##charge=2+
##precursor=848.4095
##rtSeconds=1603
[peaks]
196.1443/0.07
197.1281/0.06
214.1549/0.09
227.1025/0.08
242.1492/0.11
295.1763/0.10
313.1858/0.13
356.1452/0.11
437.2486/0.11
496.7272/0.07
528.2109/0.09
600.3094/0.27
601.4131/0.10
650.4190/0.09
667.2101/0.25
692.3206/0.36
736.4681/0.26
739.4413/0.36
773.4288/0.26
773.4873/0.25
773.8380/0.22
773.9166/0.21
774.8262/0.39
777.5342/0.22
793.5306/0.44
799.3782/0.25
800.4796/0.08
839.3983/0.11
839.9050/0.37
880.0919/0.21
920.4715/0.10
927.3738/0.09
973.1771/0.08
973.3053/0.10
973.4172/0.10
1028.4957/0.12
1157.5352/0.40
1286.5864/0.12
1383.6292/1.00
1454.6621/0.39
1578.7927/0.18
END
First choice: QIAPEEQNWYYVR (prob. 99%)
Modified residues: none | Molecular formula: C78H110N20O23 | Calculated mass: 1694.8053 Da | Share of listed intensity explained: 46% | Backbone bonds with an ion: 7 of 12 | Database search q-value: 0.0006 | Source protein: Ribosomal protein S19 (SS50377_15853, V6LKQ6) | Position in protein: 41-53 | Precursor neutral mass: 1694.804 Da
Ions assigned: y3 at 437.2486 | y4 at 600.3094 | y7 at 1028.4957 | y8 at 1157.5352 | y9 at 1286.5864 | y10 at 1383.6292 | y10++ at 692.3206 | y11 at 1454.6621 | b2 at 242.1492 | b3 at 313.1858 | b3-H2O at 295.1763 | a2 at 214.1549 | parent-H2O++ at 839.3983 | parent-NH3++ at 839.9050 | internal PE at 227.1025 | internal PEE at 356.1452

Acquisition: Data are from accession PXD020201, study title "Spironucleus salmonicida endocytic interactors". The specimen is from Spironucleus salmonicida. Sample details: extract: native anti-HA co-immunoprecipitation eluate. Enzyme: trypsin. Run on Orbitrap Fusion Lumos.